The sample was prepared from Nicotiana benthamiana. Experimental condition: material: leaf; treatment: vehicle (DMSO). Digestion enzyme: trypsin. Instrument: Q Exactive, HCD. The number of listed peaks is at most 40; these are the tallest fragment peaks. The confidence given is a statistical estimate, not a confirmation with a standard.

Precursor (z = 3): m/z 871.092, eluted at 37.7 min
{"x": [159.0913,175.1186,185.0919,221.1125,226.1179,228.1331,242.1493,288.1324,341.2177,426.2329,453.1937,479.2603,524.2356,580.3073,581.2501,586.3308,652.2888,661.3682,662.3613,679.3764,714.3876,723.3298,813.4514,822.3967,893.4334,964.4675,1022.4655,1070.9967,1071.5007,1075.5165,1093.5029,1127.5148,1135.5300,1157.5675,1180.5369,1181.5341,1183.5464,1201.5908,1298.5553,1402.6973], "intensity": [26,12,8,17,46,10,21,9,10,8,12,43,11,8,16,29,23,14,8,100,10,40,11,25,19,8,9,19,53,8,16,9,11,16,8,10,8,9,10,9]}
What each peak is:
- y(2), 221.1125
- b(4), 426.2329
- b(6), 580.3073
- b(7), 679.3764
- b(7)-18, 661.3682
- b(7)-17, 662.3613
- int(AAV), 242.1493
- int(PQPGV), 479.2603
- int(PPEEA), 524.2356
- imm(W), 159.0913
Proposed sequence: VTPQPGVPPEEAGAAVAAESSTGTWTT [toss-up, 60%]